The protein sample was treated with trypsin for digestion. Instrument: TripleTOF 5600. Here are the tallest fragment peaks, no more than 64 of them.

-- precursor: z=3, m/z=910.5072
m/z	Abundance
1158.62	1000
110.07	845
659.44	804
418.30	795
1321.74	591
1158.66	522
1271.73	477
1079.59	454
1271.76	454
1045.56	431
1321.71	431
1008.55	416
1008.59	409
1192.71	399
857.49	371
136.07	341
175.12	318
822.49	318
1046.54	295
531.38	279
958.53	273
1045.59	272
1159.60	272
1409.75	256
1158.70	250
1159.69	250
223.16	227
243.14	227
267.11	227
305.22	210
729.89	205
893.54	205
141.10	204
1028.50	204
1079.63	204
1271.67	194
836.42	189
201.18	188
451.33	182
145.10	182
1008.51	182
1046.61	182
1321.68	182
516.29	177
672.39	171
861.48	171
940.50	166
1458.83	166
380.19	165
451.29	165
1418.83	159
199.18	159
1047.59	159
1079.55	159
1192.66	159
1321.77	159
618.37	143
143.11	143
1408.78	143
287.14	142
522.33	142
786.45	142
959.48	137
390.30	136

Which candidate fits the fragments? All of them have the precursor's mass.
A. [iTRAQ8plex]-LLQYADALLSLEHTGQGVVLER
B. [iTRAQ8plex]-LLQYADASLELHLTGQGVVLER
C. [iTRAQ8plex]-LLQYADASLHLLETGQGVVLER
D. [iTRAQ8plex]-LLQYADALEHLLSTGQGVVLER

D
Tally of matched b and y ions: 11 for A, 12 for B, 10 for C and 18 for D.

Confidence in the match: very high
Marked peaks: 110.07 -> imm H, 659.44 -> b3, 418.30 -> b1, 1321.74 -> b9, 1158.66 -> y11, 1271.73 -> y12, 1079.59 -> b7, 1045.56 -> y10, 1008.59 -> b6, 1192.71 -> b8, 857.49 -> y8, 136.07 -> imm Y, 822.49 -> b4, 531.38 -> b2, 958.53 -> y9, 267.11 -> internal EH, 729.89 -> b10^2, 893.54 -> b5, 861.48 -> y16^2, 380.19 -> internal LEH, 1408.78 -> y13, 287.14 -> y2-NH3, 786.45 -> b11^2, 390.30 -> a1